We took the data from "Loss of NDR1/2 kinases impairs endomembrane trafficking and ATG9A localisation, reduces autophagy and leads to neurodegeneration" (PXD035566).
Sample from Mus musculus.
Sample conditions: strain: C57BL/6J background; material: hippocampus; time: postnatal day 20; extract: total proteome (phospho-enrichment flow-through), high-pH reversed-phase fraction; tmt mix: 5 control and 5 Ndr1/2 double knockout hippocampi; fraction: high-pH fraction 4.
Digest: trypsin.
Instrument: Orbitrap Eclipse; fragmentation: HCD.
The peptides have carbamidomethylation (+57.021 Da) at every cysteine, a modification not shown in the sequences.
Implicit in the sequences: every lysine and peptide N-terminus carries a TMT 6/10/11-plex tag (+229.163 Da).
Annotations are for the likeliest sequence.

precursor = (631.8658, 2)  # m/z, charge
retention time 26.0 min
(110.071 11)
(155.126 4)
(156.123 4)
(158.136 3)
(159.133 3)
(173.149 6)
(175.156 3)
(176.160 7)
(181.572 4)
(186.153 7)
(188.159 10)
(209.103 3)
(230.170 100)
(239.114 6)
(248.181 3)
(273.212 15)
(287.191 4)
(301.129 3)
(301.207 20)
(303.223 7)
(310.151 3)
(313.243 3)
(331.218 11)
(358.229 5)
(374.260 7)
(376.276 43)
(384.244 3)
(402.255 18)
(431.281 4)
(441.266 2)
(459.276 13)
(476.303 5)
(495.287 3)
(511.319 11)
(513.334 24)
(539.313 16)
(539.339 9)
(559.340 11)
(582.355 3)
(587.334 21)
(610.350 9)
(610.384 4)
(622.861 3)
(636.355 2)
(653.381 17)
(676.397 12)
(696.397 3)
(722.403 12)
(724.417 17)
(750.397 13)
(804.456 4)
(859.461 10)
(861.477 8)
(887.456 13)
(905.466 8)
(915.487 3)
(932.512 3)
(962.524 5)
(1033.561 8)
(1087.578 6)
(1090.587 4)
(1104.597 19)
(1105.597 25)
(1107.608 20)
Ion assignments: intact tag (230.17), y1 (376.28), b1 (301.21), b2 (402.26), y3 (653.38), y4 (724.42), b3 (539.31), a1 (273.21), b6 (887.46), immonium H (110.07), a3 (511.32), a6 (859.46), y2 (539.34), b4 (610.35), y5 (861.48), a2 (374.26), y6 (962.52), b2-18 (384.24), internal-THA (310.15), a4 (582.36), prec-18^2 (622.86), y3-17 (636.36)
Peptide: ATHANYK [high, 99%]
Mods: only the fixed ones; Formula: C51[13C]8H93N13[15N]2O15; Error: -1.1 ppm; Backbone bonds with an ion: 6 of 6; Organism: Mus musculus; Order not fixed by the main ion series: none